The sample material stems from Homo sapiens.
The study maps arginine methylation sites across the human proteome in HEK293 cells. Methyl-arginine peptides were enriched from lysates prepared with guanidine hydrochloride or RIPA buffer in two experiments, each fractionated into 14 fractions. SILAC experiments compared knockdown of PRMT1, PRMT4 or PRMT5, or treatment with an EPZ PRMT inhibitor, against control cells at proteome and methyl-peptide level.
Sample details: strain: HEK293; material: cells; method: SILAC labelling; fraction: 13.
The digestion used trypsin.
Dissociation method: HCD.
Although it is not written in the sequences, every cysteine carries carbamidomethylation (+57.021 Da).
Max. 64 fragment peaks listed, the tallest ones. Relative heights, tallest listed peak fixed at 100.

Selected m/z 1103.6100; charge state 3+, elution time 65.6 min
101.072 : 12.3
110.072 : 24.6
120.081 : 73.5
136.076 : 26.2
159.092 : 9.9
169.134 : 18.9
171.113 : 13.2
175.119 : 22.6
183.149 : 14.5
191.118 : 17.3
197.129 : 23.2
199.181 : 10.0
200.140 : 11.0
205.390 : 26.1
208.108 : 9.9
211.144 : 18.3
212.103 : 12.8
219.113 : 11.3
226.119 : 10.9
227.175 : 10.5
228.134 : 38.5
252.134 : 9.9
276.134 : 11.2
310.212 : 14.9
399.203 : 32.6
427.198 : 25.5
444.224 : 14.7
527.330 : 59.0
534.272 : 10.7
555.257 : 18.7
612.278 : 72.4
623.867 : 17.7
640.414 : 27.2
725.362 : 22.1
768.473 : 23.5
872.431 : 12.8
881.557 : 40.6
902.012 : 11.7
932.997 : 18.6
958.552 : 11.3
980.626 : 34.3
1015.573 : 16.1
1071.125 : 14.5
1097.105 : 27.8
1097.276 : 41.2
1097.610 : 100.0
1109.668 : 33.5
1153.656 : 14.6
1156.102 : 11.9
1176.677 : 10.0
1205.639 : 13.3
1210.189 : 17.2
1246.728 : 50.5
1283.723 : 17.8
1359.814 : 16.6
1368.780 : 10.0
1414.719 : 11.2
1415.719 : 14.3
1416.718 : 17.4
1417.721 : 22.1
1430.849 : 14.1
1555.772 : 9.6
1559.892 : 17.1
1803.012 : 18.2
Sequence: QPAFQGLFLLYNLGSVEALHEVLQLPAALR picked at isotope +1
Estimated confidence: 0.85
Close rivals: something else (prob. 0.15)
PTMs: none | Elemental formula: C155H243N39O41 | Calculated mass: 3306.8129 Da | Explained intensity: 80% | Protein: SAC3 domain-containing protein 1 (SAC3D1, A6NKF1) | Protein positions: 225-254 | Neutral mass: 3307.808 Da (M+1 peak) | Order taken from the database: Q1-P2, A3-F4, G6-L7, G14-V16, P26-L29
Fragment matches: 101.072 a1; 110.072 Imm-H; 120.081 Imm-F; 136.076 Imm-Y; 171.113 GL internal; 175.119 y1; 183.149 LP-28 internal; 191.118 AF-28 internal; 199.181 LL-28 internal; 200.140 NL-28 internal; 208.108 b2-18; 211.144 LP internal; 219.113 AF internal; 226.119 b2; 227.175 LL internal; 228.134 NL internal; 276.134 FQ internal; 427.198 b4-17; 444.224 b4; 527.330 y5; 555.257 b5-17; 612.278 b6-17; 623.867 y11^2; 640.414 y6; 725.362 b7-17; 768.473 y7; 872.431 b8-17; 881.557 y8; 902.012 y17^2; 958.552 y18^2; 980.626 y9; 1015.573 y19^2; 1097.105 y20^2; 1097.276 prec-18^3; 1097.610 prec-17^3; 1109.668 y10; 1153.656 y21^2; 1156.102 b21-17^2; 1210.189 y22^2; 1246.728 y11; 1283.723 y23^2; 1359.814 y12; 1368.780 y25^2; 1430.849 y13; 1559.892 y14; 1803.012 y17